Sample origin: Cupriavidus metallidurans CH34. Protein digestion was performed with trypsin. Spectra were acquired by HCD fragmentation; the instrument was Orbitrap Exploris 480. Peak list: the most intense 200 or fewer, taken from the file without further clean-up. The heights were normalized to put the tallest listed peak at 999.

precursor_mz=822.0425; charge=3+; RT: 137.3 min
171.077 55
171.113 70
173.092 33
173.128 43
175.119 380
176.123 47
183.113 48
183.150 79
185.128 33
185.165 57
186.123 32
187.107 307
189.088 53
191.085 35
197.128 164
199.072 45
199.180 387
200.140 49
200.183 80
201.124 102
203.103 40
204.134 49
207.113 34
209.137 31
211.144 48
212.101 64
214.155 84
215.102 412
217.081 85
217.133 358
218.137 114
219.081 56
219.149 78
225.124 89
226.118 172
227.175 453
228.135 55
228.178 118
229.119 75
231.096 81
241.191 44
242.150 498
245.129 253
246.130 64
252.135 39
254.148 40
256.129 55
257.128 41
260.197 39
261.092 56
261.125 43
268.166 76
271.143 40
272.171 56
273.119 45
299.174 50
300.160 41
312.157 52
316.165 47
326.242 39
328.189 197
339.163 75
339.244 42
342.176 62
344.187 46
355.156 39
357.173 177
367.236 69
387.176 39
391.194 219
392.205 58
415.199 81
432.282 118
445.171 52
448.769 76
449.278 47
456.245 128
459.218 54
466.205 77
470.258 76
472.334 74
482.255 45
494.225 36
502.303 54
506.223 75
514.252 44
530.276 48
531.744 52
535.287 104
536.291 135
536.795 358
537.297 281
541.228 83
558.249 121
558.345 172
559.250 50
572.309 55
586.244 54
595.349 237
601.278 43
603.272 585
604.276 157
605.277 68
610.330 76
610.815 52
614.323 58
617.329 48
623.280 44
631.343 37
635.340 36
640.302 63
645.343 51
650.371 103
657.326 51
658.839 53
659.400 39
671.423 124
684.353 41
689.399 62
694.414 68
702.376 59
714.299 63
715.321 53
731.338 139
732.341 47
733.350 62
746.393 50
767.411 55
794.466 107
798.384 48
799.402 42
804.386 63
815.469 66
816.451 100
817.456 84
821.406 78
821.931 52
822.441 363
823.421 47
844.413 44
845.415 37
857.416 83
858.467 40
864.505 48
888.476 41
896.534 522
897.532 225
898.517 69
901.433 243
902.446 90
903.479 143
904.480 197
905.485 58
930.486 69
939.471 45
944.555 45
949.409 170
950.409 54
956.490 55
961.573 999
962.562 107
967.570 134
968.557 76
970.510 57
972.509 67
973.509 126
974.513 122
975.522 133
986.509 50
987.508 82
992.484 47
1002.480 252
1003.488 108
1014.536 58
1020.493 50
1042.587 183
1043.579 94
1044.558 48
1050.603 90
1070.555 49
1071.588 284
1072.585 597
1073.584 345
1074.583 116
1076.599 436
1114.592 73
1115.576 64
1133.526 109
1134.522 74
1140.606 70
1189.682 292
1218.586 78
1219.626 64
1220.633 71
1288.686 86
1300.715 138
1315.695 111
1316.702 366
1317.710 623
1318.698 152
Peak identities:
m/z 175.119: y(1)
m/z 391.194: y(3)
m/z 506.223: y(4)
m/z 603.272: y(5)
m/z 731.338: y(6)
m/z 844.413: y(7)
m/z 901.433: y(8)
m/z 1002.480: y(9)
m/z 1133.526: y(10)
m/z 217.081: b(2)
m/z 445.171: b(4)
m/z 558.249: b(5)
m/z 657.326: b(6)
m/z 956.490: b(8)
m/z 273.119: y(2)-NH3
m/z 586.244: y(5)-NH3
m/z 714.299: y(6)-NH3
m/z 623.280: y(11)-NH3^2
m/z 199.072: b(2)-H2O
m/z 541.228: b(5)-NH3
m/z 640.302: b(6)-NH3
m/z 189.088: a(2)
m/z 176.123: y(1) M+1
m/z 559.250: b(5) M+1
m/z 604.276: y(5) M+1
m/z 605.277: y(5) M+2
m/z 732.341: y(6) M+1
m/z 845.415: y(7) M+1
m/z 1003.488: y(9) M+1
m/z 1134.522: y(10) M+1
Match: SENNLVWLDMEMTGLQPDTDR (strong)
PTMs: none
Elemental formula: C103H162N28O38S2
Bond coverage: 14 of 20
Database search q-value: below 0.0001
Protein match: Oligoribonuclease (orn, Q1LK75)
Species: Cupriavidus metallidurans
Likely also present: DVIQLDPGLVYTALK, charge 2, m/z 822.97; its peaks: b(2) 215.102, y(2) 260.197, b(3) 328.189, y(4) 432.282, b(4) 456.245, b(6) 684.353, y(6) 694.414, y(9) 961.573, y(10) 1076.599, y(11) 1189.682